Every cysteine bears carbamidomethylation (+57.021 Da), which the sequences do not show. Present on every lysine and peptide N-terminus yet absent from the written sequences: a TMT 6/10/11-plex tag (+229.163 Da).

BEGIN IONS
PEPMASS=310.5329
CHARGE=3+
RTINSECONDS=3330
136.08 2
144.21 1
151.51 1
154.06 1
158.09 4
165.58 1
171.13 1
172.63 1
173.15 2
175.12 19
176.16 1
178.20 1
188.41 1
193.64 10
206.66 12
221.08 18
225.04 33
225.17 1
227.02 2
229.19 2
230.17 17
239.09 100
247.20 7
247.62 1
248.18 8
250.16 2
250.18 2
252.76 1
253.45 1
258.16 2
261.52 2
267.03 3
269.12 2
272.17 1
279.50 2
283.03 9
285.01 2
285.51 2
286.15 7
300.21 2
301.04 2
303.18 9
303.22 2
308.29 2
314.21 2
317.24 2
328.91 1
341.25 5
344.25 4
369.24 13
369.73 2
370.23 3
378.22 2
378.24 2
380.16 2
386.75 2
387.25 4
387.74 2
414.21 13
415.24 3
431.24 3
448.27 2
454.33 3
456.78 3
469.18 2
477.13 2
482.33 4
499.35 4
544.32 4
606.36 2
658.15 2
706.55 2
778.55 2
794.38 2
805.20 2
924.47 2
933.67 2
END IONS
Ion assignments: y1-17 at 158.09 | y1 at 175.12 | b1^2 at 193.64 | cleaved tag at 230.17 | b2^2 at 250.18 | y3-17 at 286.15 | y3 at 303.18 | b4^2 at 314.21 | b6-17^2 at 369.73 | b6^2 at 378.24 | y5-17 at 414.21 | y5 at 431.24 | b2-17 at 482.33 | b2 at 499.35 | y6 at 544.32
Top hit: RLGAGAR (0.75); alternatively none of these (0.25)

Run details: Source species: Homo sapiens. Conditions of this sample: material: lung tissue; clinical group: never-smoker lung adenocarcinoma without EGFR or ALK alteration; extract: tryptic peptides, high-pH reversed-phase fraction, global proteome; fraction: 17. The peptides result from digestion with trypsin. The mass spectrometer used was Q Exactive, with HCD as the fragmentation method.